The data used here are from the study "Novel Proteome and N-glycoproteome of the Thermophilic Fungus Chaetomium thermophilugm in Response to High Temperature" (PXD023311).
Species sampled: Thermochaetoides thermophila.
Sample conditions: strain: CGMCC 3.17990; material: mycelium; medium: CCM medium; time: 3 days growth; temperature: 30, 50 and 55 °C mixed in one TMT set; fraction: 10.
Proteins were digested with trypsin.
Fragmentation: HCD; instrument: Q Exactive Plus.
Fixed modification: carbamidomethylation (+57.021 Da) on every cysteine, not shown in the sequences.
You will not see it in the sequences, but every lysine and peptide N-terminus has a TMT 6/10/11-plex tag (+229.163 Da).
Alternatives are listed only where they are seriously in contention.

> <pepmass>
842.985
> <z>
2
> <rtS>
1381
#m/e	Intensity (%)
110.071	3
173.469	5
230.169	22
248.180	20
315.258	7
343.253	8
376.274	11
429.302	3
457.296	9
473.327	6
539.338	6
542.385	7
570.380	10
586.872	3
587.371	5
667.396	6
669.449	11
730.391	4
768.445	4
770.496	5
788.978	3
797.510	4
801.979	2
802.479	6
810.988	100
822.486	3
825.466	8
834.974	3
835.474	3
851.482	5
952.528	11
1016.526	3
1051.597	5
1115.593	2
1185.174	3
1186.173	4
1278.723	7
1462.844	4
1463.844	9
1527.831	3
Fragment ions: whole tag 230.169 | a1 315.258 | b1 343.253 | y1 376.274 | a2 429.302 | b2 457.296 | y2 539.338 | a3 542.385 | b3 570.380 | y3 667.396 | b4 669.449 | y4 768.445 | b5 770.496 | parent-CH4SO++ 810.988 | y5-CH4SO 851.482 | y6-CH4SO 952.528 | y6 1016.526 | y7-CH4SO 1051.597 | y7 1115.593 | y9-CH4SO 1278.723
Assignment: INLVTM[Oxidation]TQYK (very high, 99%)
Calculated mass: 1683.9635 Da
Share of listed intensity explained: 71%
Species: Chaetomium thermophilum
Order taken from the database: none